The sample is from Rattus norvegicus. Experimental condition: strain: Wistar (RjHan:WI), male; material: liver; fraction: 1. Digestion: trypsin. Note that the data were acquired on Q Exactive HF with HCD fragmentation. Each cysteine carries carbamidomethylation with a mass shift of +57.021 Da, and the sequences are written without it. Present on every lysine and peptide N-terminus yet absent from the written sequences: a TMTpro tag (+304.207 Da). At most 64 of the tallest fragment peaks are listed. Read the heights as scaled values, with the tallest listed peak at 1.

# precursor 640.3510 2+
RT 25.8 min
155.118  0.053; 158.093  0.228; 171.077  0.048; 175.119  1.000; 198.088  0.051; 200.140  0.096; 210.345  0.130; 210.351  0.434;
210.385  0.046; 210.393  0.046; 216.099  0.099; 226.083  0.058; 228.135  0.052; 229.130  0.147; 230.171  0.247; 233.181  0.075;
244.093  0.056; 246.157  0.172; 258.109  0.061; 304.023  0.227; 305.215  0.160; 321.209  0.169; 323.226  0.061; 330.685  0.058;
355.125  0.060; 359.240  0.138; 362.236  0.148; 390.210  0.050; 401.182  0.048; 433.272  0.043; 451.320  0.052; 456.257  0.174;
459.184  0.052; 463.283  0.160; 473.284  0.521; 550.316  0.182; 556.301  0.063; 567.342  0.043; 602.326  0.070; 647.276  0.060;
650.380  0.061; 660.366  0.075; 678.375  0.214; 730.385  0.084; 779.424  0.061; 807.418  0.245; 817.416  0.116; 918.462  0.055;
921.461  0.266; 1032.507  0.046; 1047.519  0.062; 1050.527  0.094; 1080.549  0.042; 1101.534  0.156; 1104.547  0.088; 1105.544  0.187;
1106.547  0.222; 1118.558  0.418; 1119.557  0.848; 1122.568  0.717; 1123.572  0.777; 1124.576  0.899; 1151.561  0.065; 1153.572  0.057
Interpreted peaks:
ion	m/z
y1+ +R	175.119
y2+ +A	246.157
y3+ +I	359.240
y4+ +N	473.284
y5+ +E	602.326
y6+ +Q	730.385
y7+ +S	817.416
y8+ +T	918.462
b1+ +G	362.236
b2+ +T	463.283
b3+ +S	550.316
b4+ +Q	678.375
b5+ +E	807.418
b6+ +N	921.461
y1-NH3+	158.093
y2-NH3+	229.130
y4-NH3+	456.257
b4-H2O+	660.366
a4+	650.380
a5+	779.424
SQEN internal	459.184
cleaved tag	305.215
Likeliest peptide: GTSQENIAR (99%)
Modified residues: only the fixed ones
Theoretical neutral mass: 1278.6853 Da
Share of listed intensity explained: 38%
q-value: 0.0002
Source protein: Phytanoyl-CoA dioxygenase, peroxisomal (Phyh, P57093)
Taxon: Rattus norvegicus
Residues the ladder does not order: none